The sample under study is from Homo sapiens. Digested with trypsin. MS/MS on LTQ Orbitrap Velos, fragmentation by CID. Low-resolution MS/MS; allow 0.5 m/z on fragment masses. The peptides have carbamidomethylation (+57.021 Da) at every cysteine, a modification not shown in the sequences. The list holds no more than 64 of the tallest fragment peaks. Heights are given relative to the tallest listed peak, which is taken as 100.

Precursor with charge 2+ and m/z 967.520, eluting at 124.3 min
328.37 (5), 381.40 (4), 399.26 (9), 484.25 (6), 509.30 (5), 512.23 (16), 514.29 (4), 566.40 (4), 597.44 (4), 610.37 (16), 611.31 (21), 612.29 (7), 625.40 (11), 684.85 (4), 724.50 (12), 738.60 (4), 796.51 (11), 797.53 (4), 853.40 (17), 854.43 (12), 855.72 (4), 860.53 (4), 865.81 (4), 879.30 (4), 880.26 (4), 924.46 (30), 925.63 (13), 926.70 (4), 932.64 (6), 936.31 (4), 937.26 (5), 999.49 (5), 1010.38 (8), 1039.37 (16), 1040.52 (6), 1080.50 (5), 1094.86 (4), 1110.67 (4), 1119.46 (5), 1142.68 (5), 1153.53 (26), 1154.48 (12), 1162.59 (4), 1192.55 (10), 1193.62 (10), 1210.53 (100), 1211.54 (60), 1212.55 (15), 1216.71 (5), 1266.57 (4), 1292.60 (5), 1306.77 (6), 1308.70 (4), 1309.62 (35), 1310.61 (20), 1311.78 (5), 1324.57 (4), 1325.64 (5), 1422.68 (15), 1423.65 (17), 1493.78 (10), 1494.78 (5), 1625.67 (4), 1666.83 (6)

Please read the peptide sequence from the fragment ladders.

Precursor record: m/z 967.520 | charge 2+ | neutral mass 1933.025 Da.

y ladder as read from the C-terminus, with water plus a proton (19.018) as the base:
y ion 381.40: +362.38 = a gap that this step does not resolve
y ion 509.30: +127.90 = K/Q
y ion 610.37: +101.07 = T
y ion 796.51: +186.14 = W
y ion 853.40: +56.89 = G
y ion 924.46: +71.06 = A
y ion 1039.37: +114.91 = D
y ion 1153.53: +114.16 = N
y ion 1210.53: +57.00 = G
y ion 1309.62: +99.09 = V
y ion 1422.68: +113.06 = L/I
y ion 1493.78: +71.10 = A
Delta (MH+ - last y): 440.25 = a gap that this step does not resolve

b-ion series, N-terminus onward, starting at 1.007 (a proton):
b ion 512.23: +511.22 = a gap that this step does not resolve
b ion 625.40: +113.17 = L/I
b ion 724.50: +99.10 = V
b ion 1010.38: +285.88 = a gap that this step does not resolve
b ion 1324.57: +314.19 = a gap consistent with K/Q + W
b ion 1666.83: +342.26 = a gap consistent with R + W
MH+ less water exceeds the last b ion by 249.19, corresponding to a gap that this step does not resolve

b 1666.83 plus y 381.40 differs from the neutral mass plus two protons by 113.19 = L/I

Sequence with mass gaps: <440.25>ALVGNDAGWT(K/Q)L<249.19>. Mass does not tell L from I, so L stands for either.

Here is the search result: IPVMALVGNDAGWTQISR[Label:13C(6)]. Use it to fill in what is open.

Gap 440.25 -> IPVM (440.246)
Gap 249.19 -> SR[Label:13C(6)] (249.153)
The peptide's calculated mass is 1933.019 Da.

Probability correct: 0.99
Fragment annotation: 381.40 y3, 509.30 y4, 610.37 y5, 796.51 y6, 853.40 y7, 924.46 y8, 1039.37 y9, 1153.53 y10, 1210.53 y11, 1309.62 y12, 1422.68 y13, 1493.78 y14, 512.23 b5, 625.40 b6, 724.50 b7, 1010.38 b10, 1324.57 b13, 1666.83 b16, 1192.55 y11-H2O, 1292.60 y12-NH3, 1306.77 b13-H2O, 484.25 a5, 597.44 a6, 797.53 y6 iso1, 854.43 y7 iso1, 925.63 y8 iso1, 1040.52 y9 iso1, 1154.48 y10 iso1, 1211.54 y11 iso1, 1310.61 y12 iso1, 1423.65 y13 iso1, 1494.78 y14 iso1